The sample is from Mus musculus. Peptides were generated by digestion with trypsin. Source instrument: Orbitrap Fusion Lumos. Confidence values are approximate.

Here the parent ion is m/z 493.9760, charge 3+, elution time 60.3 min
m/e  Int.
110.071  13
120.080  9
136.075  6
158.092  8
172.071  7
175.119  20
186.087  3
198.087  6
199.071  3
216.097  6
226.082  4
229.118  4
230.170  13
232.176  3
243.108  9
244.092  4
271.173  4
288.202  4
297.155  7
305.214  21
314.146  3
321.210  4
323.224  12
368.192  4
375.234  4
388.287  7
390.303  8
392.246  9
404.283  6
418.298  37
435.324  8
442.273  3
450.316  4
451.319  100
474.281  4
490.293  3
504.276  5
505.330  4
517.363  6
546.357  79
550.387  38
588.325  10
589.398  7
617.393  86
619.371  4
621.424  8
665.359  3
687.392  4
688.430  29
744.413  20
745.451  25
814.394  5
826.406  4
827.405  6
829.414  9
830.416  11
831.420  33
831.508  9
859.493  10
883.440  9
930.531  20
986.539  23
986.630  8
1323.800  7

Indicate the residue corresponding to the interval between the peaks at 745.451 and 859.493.
Measured gap 114.042 versus residue mass 114.043: a match to asparagine (N).

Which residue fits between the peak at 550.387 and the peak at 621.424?
A difference of 71.037 is observed; it matches alanine (A), residue mass 71.037.

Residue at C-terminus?
Lysine, written K.

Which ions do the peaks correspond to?
158.092  internal NA-28
172.071  internal GN
186.087  internal NA
243.108  internal AGN
305.214  intact tag
314.146  internal AAGN
390.303  a1
418.298  b1
451.319  y1
546.357  b2
550.387  y2
589.398  a3
617.393  b3
621.424  y3
688.430  b4
745.451  b5
859.493  b6
930.531  b7

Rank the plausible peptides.
[TMTpro]-LQAAGNAVK[TMTpro] (99%)

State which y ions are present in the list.
y1, y2 and y3.

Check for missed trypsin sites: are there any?
Missed sites: 0.

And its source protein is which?
Talin-1 (Tln1, P26039), residues 2456 to 2464; it is shared, with other genes numbering 1.